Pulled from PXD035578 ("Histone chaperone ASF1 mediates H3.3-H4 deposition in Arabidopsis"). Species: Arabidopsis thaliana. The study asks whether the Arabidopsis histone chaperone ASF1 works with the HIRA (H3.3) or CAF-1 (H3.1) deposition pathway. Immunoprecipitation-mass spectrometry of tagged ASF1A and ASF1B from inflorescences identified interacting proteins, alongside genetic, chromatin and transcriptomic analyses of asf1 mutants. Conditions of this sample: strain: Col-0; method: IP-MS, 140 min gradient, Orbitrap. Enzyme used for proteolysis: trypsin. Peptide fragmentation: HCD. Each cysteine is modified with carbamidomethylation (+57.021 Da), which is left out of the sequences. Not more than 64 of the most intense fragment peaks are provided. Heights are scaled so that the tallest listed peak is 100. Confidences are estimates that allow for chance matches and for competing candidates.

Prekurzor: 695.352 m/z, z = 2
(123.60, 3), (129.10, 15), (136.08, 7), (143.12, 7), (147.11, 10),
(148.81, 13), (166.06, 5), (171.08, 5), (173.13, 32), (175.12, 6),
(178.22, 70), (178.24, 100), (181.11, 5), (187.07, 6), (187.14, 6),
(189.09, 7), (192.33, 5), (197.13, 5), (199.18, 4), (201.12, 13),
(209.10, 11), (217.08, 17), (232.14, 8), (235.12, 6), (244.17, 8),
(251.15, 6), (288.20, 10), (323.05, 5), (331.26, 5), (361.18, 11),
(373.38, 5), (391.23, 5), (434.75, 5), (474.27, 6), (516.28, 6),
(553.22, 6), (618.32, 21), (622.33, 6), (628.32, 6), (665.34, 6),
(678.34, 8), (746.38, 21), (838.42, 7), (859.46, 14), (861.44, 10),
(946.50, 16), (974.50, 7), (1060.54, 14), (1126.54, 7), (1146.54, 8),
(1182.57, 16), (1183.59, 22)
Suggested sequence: TDLNSLQGSIEGR (0.99)
Modifications: none
Formula: C56H96N18O23
Calculated monoisotopic mass: 1388.6896 Da
Cleavages seen: 10 of 12
Order taken from the database: T1-D2, G8-S9
Labelled peaks:
(123.60, 3) "unknown", (129.10, 15) "unknown", (136.08, 7) "unknown", (143.12, 7) "unknown", (147.11, 10) "unknown",
(148.81, 13) "unknown", (166.06, 5) "unknown", (171.08, 5) "unknown", (173.13, 32) "unknown", (175.12, 6) "y1",
(178.22, 70) "unknown", (178.24, 100) "unknown", (181.11, 5) "unknown", (187.07, 6) "unknown", (187.14, 6) "unknown",
(189.09, 7) "a2", (192.33, 5) "unknown", (197.13, 5) "unknown", (199.18, 4) "unknown", (201.12, 13) "unknown",
(209.10, 11) "unknown", (217.08, 17) "b2", (232.14, 8) "y2", (235.12, 6) "unknown", (244.17, 8) "unknown",
(251.15, 6) "unknown", (288.20, 10) "unknown", (323.05, 5) "unknown", (331.26, 5) "unknown", (361.18, 11) "y3",
(373.38, 5) "unknown", (391.23, 5) "unknown", (434.75, 5) "unknown", (474.27, 6) "y4", (516.28, 6) "unknown",
(553.22, 6) "unknown", (618.32, 21) "y6", (622.33, 6) "unknown", (628.32, 6) "unknown", (665.34, 6) "unknown",
(678.34, 8) "unknown", (746.38, 21) "y7", (838.42, 7) "unknown", (859.46, 14) "y8", (861.44, 10) "unknown",
(946.50, 16) "y9", (974.50, 7) "unknown", (1060.54, 14) "y10", (1126.54, 7) "unknown", (1146.54, 8) "unknown",
(1182.57, 16) "unknown", (1183.59, 22) "unknown"